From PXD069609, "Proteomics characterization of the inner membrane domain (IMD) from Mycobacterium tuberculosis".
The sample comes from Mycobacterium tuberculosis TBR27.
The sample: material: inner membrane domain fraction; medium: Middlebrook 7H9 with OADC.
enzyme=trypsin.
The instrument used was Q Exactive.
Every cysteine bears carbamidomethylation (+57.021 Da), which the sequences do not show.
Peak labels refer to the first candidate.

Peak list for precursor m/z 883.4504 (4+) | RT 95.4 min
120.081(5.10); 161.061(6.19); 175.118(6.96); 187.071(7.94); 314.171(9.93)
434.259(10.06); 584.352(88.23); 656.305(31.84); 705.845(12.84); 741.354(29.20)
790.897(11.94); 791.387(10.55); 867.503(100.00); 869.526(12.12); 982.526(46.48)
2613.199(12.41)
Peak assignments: {"imm. F": 120.081, "y1": 175.118, "int DA": 187.071, "int LEA": 314.171, "y9^2": 434.259, "y6": 584.352, "b11^2": 656.305, "b12^2": 705.845, "b13^2": 741.354, "b14^2": 790.897, "b14^2 13C": 791.387, "y9": 867.503, "y10": 982.526}
Best candidate: RYFNTDAESQVVAVLEALAGDGEIDPSVPVAAAR
P(correct): 0.60
Other possibilities: something else [0.40]